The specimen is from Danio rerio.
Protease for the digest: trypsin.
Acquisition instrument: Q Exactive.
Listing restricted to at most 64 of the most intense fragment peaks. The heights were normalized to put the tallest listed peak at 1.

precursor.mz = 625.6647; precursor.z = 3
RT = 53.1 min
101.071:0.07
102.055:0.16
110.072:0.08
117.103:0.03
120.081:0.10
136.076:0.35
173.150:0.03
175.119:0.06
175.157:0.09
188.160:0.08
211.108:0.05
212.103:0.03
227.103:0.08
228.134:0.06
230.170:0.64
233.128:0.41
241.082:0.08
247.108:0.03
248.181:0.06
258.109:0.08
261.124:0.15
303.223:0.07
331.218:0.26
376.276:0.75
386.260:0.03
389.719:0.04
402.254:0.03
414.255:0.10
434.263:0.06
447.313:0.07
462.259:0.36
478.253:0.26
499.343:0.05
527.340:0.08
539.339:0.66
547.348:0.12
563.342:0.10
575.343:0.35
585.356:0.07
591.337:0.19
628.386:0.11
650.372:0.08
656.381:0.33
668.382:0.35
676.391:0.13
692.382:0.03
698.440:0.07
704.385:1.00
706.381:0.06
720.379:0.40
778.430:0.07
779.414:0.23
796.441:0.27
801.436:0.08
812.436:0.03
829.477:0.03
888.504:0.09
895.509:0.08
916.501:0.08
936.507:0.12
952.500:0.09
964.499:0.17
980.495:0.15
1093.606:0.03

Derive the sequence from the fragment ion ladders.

With m/z 625.6647 and charge 3+, the precursor has a neutral mass of 1873.972 Da.

y ions read from the C-terminal end; the starting point is water plus a proton (19.018):
y1 376.276: +357.258 = K(+229.16)
y2 539.339: +163.063 = Y
y3 668.382: +129.043 = E
y4 796.441: +128.059 = Q
y5 895.509: +99.068 = V
Step from the final y ion to the whole peptide (MH+): 979.47 = a stretch of undetermined residues

Series: b; read from: N-terminus; start: a proton (1.007):
b1 331.218: +330.211 = T with the terminal +229.16
b2 478.253: +147.035 = M(+15.99)
b3 591.337: +113.084 = L/I
b4 720.379: +129.042 = E
b6 980.495: +260.116 = a mass that would fit L/I + M(+15.99), or P + Y

These singly charged ions give only part of the sequence: (tmt)-TM(ox)LE<260.116>VQEYK(tmt). L = Leu or Ile.

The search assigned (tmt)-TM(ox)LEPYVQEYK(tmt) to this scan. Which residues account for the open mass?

Gap 260.116 -> PY (260.116)
Total: 1873.990 Da calculated, 1873.972 Da from the precursor.

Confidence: 98%
Fragment annotation: 376.276 (y1 +K(tmt)), 539.339 (y2 +Y), 668.382 (y3 +E), 796.441 (y4 +Q), 895.509 (y5 +V), 331.218 (b1 +(tmt)-T), 478.253 (b2 +M(ox)), 591.337 (b3 +L), 720.379 (b4 +E), 980.495 (b6 +PY), 650.372 (y3-H2O), 778.430 (y4-H2O), 779.414 (y4-NH3), 389.719 (y4-H2O++), 414.255 (b2-CH4SO), 527.340 (b3-CH4SO), 656.381 (b4-CH4SO), 916.501 (b6-CH4SO), 303.223 (a1), 563.342 (a3), 692.382 (a4), 952.500 (a6), 227.103 (internal-EP), 228.134 (internal-VQ), 233.128 (internal-PY-CO), 258.109 (internal-QE), 261.124 (internal-PY), 101.071 (imm(Q)), 102.055 (imm(E)), 136.076 (imm(Y)), 230.170 (cleaved tag)